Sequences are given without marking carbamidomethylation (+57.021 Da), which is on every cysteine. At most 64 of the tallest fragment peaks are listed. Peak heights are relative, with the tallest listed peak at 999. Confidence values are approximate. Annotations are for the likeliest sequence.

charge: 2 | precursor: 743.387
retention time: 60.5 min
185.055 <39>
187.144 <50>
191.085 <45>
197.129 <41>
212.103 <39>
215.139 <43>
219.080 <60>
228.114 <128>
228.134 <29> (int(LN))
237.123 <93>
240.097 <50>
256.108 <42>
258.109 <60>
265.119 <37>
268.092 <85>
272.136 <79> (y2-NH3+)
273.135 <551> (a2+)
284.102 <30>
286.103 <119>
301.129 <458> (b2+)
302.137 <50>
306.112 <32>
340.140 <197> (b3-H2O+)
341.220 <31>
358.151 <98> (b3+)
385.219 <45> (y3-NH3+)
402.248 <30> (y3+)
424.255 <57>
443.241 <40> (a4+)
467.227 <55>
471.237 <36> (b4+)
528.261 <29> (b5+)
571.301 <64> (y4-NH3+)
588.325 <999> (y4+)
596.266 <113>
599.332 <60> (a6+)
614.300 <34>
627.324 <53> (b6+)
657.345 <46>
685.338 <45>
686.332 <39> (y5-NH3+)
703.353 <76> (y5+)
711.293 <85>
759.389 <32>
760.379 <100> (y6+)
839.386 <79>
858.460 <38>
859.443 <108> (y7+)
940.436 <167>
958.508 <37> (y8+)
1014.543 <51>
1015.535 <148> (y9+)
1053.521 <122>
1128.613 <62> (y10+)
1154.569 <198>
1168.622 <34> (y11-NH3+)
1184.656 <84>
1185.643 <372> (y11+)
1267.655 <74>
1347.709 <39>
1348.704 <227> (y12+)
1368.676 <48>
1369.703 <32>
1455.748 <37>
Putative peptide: HYGLGVVGN[Deamidated]WLNR
Posterior probability: 99%
Not ruled out: nothing close
PTMs: deamidation on N9; Formula: C68H100N20O18; Intensity explained: 61%; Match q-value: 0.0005; Protein match: Inactive rhomboid protein 2 (RHBDF2, Q6PJF5); Residues: 368-380; Taxon: Homo sapiens; Precursor neutral mass: 1484.759 Da; Order taken from the database: L11-R13

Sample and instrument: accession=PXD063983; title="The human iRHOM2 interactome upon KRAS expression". Sample species: Homo sapiens. The sample: material: cells (anti-HA immunoprecipitate); genotype: HA-iRhom2 wild type; treatment: KRAS G12V expression; medium: DMEM high glucose with 10% FBS; extract: anti-HA pull-down, on-bead tryptic digest. The sample was digested using trypsin. Recorded with HCD fragmentation (instrument: Q Exactive).